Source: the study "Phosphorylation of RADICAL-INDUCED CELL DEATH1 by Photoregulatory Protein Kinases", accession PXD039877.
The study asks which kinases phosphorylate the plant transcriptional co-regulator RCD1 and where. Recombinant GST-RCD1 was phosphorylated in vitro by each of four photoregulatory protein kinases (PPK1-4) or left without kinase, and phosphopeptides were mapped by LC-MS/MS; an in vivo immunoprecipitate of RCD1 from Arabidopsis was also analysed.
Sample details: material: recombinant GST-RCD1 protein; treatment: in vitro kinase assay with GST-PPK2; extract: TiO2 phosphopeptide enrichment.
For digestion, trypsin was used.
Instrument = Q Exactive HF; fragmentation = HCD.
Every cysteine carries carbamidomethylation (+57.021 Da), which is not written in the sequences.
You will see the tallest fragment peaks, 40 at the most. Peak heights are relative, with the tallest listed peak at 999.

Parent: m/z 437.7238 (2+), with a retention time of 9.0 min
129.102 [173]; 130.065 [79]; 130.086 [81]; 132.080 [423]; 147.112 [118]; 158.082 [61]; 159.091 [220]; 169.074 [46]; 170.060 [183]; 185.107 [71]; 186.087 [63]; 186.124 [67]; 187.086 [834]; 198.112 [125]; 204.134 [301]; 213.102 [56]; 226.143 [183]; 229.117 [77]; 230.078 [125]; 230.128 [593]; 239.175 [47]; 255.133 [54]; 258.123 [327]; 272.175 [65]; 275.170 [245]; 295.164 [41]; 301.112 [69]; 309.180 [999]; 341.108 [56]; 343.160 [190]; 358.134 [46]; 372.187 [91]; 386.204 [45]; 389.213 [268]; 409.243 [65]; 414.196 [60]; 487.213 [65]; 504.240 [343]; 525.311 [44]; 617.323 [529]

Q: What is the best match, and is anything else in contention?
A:
  AWIDNAGK: almost certain, 99%

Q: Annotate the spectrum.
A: {"147.112": "y1", "204.134": "y2", "275.170": "y3", "389.213": "y4", "504.240": "y5", "617.323": "y6", "258.123": "b2", "129.102": "y1-H2O", "130.086": "y1-NH3", "186.124": "y2-H2O", "372.187": "y4-NH3", "487.213": "y5-NH3", "230.128": "a2", "186.087": "internal-NA", "229.117": "internal-ID", "230.078": "internal-DN", "301.112": "internal-DNA", "343.160": "internal-IDN", "358.134": "internal-DNAG", "414.196": "internal-IDNA", "159.091": "imm. W"}

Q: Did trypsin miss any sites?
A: The peptide contains none.

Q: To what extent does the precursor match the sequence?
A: The calculated m/z is 437.7245, so the error is -1.6 ppm.

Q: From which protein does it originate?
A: Inactive poly [ADP-ribose] polymerase RCD1 (RCD1, Q8RY59), residues 152 to 159; it is shared, with other genes numbering 5.

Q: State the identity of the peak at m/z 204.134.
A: It is y2 at m/z 204.134: the last 2 residues (GK), charge 1+.